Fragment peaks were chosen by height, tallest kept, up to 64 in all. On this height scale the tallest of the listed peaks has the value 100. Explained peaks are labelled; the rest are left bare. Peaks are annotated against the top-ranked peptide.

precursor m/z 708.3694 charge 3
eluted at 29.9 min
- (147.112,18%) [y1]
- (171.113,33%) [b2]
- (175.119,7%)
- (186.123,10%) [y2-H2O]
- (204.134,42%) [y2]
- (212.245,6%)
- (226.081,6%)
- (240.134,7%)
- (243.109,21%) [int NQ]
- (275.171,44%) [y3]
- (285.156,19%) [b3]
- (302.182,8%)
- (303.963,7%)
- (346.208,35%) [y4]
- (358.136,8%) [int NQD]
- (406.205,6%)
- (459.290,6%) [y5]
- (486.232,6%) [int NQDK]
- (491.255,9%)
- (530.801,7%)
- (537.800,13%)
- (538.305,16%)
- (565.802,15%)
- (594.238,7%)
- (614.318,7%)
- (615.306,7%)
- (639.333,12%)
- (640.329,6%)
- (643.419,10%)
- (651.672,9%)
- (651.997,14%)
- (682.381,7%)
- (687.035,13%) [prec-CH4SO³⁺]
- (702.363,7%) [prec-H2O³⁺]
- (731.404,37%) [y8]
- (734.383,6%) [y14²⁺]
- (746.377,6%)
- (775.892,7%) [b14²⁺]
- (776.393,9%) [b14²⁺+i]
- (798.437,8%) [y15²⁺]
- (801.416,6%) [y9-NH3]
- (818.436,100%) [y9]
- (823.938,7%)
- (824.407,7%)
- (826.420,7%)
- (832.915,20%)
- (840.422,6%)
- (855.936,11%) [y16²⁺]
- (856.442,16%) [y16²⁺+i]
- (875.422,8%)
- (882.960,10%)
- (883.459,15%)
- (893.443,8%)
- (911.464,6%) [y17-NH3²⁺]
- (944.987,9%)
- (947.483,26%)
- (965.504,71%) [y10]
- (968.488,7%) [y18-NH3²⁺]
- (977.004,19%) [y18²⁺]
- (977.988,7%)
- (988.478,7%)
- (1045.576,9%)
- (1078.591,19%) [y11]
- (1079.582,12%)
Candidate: AVNQDKKNM[Oxidation]LFSGTNIAAGK (confidence 99%)
Modified residues: oxidation on M9; Elemental formula: C90H151N27O30S; Backbone bonds with an ion: 15 of 19; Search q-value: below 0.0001; Measured neutral mass: 2122.086 Da; Residues whose order the peaks leave open: A1-V2, K7-M9, G13-T14

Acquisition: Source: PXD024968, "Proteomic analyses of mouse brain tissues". Species of origin: Mus musculus. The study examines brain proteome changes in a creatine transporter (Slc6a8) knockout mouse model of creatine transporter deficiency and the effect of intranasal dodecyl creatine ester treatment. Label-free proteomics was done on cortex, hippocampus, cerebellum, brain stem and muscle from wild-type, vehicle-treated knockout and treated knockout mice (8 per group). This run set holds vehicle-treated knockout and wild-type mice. Proteins were cut into peptides with trypsin. Instrument: Q Exactive HF, HCD.